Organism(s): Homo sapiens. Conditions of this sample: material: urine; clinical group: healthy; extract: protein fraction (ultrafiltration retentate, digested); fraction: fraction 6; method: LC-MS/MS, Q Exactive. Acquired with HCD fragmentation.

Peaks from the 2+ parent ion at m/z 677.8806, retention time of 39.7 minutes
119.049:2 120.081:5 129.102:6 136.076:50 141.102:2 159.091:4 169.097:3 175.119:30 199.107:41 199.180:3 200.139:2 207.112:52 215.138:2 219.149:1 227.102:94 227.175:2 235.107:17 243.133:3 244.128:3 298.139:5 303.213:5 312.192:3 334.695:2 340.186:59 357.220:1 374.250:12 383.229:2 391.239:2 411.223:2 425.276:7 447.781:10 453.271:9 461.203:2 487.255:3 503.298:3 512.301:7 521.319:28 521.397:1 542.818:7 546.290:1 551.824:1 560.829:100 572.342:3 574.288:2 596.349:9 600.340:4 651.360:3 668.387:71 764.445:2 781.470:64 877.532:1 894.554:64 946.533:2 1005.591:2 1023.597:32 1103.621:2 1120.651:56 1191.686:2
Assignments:
175.119  y1+
303.213  y2+
374.250  y3+
521.319  y4+
668.387  y5+
334.695  y5++
781.470  y6+
391.239  y6++
894.554  y7+
447.781  y7++
1023.597  y8+
512.301  y8++
1120.651  y9+
560.829  y9++
1191.686  y10+
596.349  y10++
235.107  b2+
461.203  b4+
574.288  b5+
357.220  y3-NH3+
651.360  y5-NH3+
764.445  y6-NH3+
877.532  y7-NH3+
1005.591  y8-H2O+
503.298  y8-H2O++
1103.621  y9-NH3+
551.824  y9-H2O++
207.112  a2+
546.290  a5+
141.102  internal AP-CO
169.097  internal AP
199.107  internal PE-CO
199.180  internal LL-CO
200.139  internal AK
215.138  internal EL-CO
227.102  internal PE
227.175  internal LL
243.133  internal EL
298.139  internal APE
340.186  internal PEL
411.223  internal APEL
453.271  internal PELL
600.340  internal PELLF
120.081  imm F
136.076  imm Y
Suggested sequence: YAPELLFFAKR (prob. 0.99)
Modified residues: none
Matched intensity: 95%
Cleavages seen: 10 of 10
Neutral mass: 1353.747 Da
Order not fixed by the main ion series: none